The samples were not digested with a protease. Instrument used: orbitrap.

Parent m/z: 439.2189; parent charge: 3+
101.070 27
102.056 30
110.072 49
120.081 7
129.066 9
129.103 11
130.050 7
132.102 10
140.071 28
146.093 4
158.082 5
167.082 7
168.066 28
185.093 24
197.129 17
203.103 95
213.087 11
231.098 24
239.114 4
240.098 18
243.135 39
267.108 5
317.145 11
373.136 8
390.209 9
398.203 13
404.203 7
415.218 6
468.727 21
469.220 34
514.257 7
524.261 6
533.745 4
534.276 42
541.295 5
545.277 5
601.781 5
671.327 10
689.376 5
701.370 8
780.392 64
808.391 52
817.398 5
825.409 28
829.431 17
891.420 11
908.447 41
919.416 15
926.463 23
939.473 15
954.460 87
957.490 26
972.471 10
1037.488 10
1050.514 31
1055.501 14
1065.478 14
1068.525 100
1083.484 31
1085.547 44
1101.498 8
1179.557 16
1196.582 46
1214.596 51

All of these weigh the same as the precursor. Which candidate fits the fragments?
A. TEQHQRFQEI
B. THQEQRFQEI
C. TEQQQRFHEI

The answer is C. Matched fragment ions of the b and y series: 6 for A, 4 for B and 11 for C.

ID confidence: firm
Explained peaks: 1068.525 [y8-NH3], 203.103 [a2], 1214.596 [y9], 110.072 [imm(H)], 1196.582 [y9-H2O], 1085.547 [y8], 534.276 [y8-H2O(2+)], 243.135 [y2-H2O], 102.056 [imm(E)], 101.070 [imm(Q)], 957.490 [y7], 231.098 [b2], 829.431 [y6], 939.473 [y7-H2O], 1055.501 [b8], 398.203 [y3], 213.087 [b2-H2O], 1037.488 [b8-H2O], 132.102 [y1], 701.370 [y5], 120.081 [imm(F)], 415.218 [y6(2+)], 267.108 [internal-HE], 545.277 [y4], 239.114 [internal-HE-CO]